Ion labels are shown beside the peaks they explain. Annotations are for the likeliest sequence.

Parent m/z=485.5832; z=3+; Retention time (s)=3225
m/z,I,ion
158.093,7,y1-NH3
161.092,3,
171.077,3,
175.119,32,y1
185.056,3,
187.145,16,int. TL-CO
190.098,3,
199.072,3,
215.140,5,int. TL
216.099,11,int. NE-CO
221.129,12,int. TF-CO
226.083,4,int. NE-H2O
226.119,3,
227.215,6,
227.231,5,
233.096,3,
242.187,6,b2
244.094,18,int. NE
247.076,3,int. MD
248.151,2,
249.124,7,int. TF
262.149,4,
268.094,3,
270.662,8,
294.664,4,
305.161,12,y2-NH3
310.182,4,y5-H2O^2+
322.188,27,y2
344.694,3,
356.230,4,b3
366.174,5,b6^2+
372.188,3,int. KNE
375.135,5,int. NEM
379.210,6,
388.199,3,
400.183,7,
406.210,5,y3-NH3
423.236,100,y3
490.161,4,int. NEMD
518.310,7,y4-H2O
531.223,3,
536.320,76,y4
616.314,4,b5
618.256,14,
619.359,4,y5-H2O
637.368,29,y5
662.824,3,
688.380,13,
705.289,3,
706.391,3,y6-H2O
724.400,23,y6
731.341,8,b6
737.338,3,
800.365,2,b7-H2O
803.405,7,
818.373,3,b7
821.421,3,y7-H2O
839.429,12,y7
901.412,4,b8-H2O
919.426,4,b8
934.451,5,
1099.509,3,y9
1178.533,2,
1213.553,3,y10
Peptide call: IKNEMDSTLTFR - 99%
Elemental formula: C62H103N17O21S
Monoisotopic mass: 1453.7235 Da
Protein's organism: Danio rerio
Precursor neutral mass: 1453.728 Da

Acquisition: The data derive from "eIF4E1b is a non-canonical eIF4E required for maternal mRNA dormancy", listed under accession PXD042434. Derived from Danio rerio. Proteins were subjected to digestion with trypsin. Precursors were fragmented using HCD.